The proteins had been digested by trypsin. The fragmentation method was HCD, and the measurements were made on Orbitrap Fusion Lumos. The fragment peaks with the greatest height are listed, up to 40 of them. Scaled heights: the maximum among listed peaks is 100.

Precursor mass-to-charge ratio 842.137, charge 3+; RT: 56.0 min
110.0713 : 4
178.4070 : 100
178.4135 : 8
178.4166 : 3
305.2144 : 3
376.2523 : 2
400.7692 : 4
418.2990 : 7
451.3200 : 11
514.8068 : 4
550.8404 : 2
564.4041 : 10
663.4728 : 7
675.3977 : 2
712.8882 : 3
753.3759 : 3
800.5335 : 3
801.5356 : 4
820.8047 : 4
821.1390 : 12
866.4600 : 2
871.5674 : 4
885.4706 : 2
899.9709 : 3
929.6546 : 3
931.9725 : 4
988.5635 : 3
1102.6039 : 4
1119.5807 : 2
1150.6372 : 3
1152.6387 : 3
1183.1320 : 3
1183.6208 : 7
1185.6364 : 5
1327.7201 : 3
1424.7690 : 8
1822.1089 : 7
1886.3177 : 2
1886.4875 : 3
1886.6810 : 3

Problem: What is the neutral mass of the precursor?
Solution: M = (m/z − 1.00728) × 3 = 2523.389 Da.

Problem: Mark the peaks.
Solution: imm. H 110.0713, intact tag 305.2144, b1 376.2523, y4²⁺ 400.7692, y1 451.3200, y7²⁺ 550.8404, y2 564.4041, y3 663.4728, b4 753.3759, y4 800.5335, precursor-CH4SO³⁺ 820.8047, b5 866.4600, y5 871.5674, b8-CH4SO 1119.5807

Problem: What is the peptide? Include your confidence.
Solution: (+304.21)-ATEM(+15.99)LTSELQTQAHVIK(+304.21)
Est. probability: 0.99
Lower-ranked matches: none in contention